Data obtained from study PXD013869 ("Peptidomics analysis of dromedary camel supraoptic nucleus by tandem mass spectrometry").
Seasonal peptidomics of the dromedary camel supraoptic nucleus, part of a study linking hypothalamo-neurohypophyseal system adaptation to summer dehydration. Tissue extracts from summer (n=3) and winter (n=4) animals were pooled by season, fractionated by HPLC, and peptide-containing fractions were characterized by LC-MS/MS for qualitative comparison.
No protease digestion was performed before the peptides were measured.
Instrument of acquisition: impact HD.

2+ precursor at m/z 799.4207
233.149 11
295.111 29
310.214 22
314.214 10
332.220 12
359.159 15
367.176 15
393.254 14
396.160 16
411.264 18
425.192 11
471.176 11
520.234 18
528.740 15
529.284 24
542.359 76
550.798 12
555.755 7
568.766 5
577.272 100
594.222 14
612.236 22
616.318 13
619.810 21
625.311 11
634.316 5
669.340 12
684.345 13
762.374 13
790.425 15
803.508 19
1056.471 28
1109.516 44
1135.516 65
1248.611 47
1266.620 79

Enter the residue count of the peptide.
14 amino acid residues.

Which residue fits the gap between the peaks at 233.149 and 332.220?
Gap 99.071: valine (V), residue mass 99.068.

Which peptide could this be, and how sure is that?
FM(ox)TSEKSQTPLVTL (confidence 0.99)

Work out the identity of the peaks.
y2 +TL = 233.149, y3 +V = 332.220, y5 +PL = 542.359, b2 +FM(ox) = 295.111, b3 +T = 396.160, b5 +SE = 612.236, b9 = 1056.471, b9++ = 528.740, b10++ +P = 577.272, b11 +L = 1266.620, y3-H2O = 314.214, b5-H2O = 594.222, b9-NH3++ = 520.234, b10-H2O = 1135.516, b11-H2O = 1248.611, int PLV = 310.214, int TPLV = 411.264

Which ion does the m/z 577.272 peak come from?
The peak at m/z 577.272 is b10++: the first 10 residues (FMTSEKSQTP), charge 2+.

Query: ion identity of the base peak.
m/z 577.272 corresponds to b10++, i.e. the first 10 residues (FMTSEKSQTP), charge 2+.